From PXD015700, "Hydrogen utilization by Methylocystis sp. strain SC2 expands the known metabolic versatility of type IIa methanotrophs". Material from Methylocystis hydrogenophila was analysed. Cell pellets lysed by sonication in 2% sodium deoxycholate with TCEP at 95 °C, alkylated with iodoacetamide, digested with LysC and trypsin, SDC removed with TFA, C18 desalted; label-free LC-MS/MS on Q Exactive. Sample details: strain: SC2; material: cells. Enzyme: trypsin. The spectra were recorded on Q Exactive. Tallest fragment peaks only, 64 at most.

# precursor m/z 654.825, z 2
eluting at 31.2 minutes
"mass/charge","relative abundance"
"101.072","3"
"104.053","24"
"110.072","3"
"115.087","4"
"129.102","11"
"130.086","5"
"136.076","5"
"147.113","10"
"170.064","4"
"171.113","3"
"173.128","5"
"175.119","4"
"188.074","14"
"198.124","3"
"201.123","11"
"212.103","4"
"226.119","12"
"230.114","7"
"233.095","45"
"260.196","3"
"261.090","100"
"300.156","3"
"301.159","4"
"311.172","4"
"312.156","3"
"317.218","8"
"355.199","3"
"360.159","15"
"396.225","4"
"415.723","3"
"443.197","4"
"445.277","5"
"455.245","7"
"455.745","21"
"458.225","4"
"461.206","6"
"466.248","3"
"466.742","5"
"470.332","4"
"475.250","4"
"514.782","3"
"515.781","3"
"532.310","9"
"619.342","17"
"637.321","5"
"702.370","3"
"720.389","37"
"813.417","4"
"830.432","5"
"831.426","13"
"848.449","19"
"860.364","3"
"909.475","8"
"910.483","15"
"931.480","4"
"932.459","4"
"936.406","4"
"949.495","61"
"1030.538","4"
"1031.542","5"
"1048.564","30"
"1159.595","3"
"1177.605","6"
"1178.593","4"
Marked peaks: 147.113 -> y1 +K, 260.196 -> y2 +L, 317.218 -> y3 +G, 445.277 -> y4 +Q, 532.310 -> y5 +S, 619.342 -> y6 +S, 720.389 -> y7 +T, 848.449 -> y8 +Q, 949.495 -> y9 +T, 475.250 -> y9++, 1048.564 -> y10 +V, 1177.605 -> y11 +Q[+0.9840], 261.090 -> b2 +MQ[+0.9840], 360.159 -> b3 +V, 461.206 -> b4 +T, 129.102 -> y1-H2O, 130.086 -> y1-NH3, 830.432 -> y8-H2O, 831.426 -> y8-NH3, 415.723 -> y8-H2O++, 931.480 -> y9-H2O, 466.248 -> y9-H2O++, 466.742 -> y9-NH3++, 1031.542 -> y10-NH3, 515.781 -> y10-H2O++, 1159.595 -> y11-H2O, 443.197 -> b4-H2O, 233.095 -> a2, 171.113 -> internal GL, 173.128 -> internal VT-CO, 201.123 -> internal VT, 212.103 -> internal TQ-H2O, 230.114 -> internal TQ, 458.225 -> internal Q[+0.9840]VTQ, 101.072 -> imm. Q, 104.053 -> imm. M
Rank 1: MQ[+0.9840]VTQTSSQGLK
Match probability: 99%
PTMs: deamidation on Q2 | Calculated mass: 1307.6391 Da | Matched intensity: 76% | Bonds covered: 11 of 11 | From protein: Trigger factor (tig, A0A3G8M2I2) | Protein positions: 1-12 | Measured neutral mass: 1307.635 Da | Stretches of unproven order: none